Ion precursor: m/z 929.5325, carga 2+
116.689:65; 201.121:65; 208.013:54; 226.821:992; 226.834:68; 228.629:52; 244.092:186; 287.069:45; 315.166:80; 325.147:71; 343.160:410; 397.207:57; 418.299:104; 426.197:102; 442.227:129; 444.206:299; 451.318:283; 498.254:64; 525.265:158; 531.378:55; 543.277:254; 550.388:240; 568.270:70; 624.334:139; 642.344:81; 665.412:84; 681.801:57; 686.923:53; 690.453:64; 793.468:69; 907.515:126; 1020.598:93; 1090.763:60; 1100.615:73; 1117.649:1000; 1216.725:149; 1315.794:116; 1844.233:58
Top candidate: TVNEVVVPINQDVK[TMTpro]
How sure: very strong, 99%
Also possible: none in contention
Mods: a TMTpro tag on K14; Elemental formula: C76[13C]7H141N19[15N]2O26; Monoisotopic mass: 1857.0532 Da; Error: -1.5 ppm; Share of listed intensity explained: 69%; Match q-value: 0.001; Protein's organism: Bdellovibrio bacteriovorus; Measured neutral mass: 1857.050 Da
Peak annotations:
116.689:65 = none; 201.121:65 = b2; 208.013:54 = none; 226.821:992 = none; 226.834:68 = none; 228.629:52 = none; 244.092:186 = int(NE); 287.069:45 = none; 315.166:80 = b3; 325.147:71 = none; 343.160:410 = int(VNE); 397.207:57 = none; 418.299:104 = none; 426.197:102 = b4-H2O; 442.227:129 = int(VNEV); 444.206:299 = b4; 451.318:283 = y1; 498.254:64 = none; 525.265:158 = b5-H2O; 531.378:55 = none; 543.277:254 = b5; 550.388:240 = y2; 568.270:70 = int(PINQD); 624.334:139 = b6-H2O; 642.344:81 = b6; 665.412:84 = y3; 681.801:57 = none; 686.923:53 = none; 690.453:64 = none; 793.468:69 = y4; 907.515:126 = y5; 1020.598:93 = y6; 1090.763:60 = none; 1100.615:73 = y7-NH3; 1117.649:1000 = y7; 1216.725:149 = y8; 1315.794:116 = y9; 1844.233:58 = none

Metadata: Peptides were generated by digestion with trypsin. These spectra were measured on Orbitrap Fusion Lumos.